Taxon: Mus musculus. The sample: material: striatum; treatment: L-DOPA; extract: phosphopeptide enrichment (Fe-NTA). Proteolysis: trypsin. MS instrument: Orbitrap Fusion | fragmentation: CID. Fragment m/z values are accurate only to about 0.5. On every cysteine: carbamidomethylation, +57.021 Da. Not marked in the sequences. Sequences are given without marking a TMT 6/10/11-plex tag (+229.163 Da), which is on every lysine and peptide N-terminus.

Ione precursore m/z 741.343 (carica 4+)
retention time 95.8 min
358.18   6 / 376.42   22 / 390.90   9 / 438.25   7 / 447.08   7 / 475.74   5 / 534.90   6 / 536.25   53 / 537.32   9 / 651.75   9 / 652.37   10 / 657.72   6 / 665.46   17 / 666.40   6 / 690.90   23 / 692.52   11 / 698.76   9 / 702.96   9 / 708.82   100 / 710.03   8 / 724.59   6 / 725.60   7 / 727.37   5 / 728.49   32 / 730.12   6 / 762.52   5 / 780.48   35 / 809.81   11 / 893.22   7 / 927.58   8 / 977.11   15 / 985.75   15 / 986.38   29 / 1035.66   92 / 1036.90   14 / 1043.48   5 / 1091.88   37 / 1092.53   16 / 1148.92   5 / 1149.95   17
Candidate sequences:
* ESNSNQCVYAAHNS[+79.9663]VVIDECK	0.55
* ES[+79.9663]NSNQCVYAAHNSVVIDECK	0.15
* ESNS[+79.9663]NQCVYAAHNSVVIDECK	0.10
Neutral mass: 2961.343 Da
Interpreted peaks for the first candidate:
y1+	376.42
y2+	536.25
y3+	665.46
y4+	780.48
y4++	390.90
b11++	727.37
b16++	1035.66
y4-H2O+	762.52
b14-H2O++	927.58
b15-H2O++	977.11
b17-H3PO4++	1043.48
b15++ or b16-H3PO4++	986.38
y7+ or b17++	1091.88
b18++ or y17-H2O++	1149.95
y2+ M+1	537.32
y3+ M+1	666.40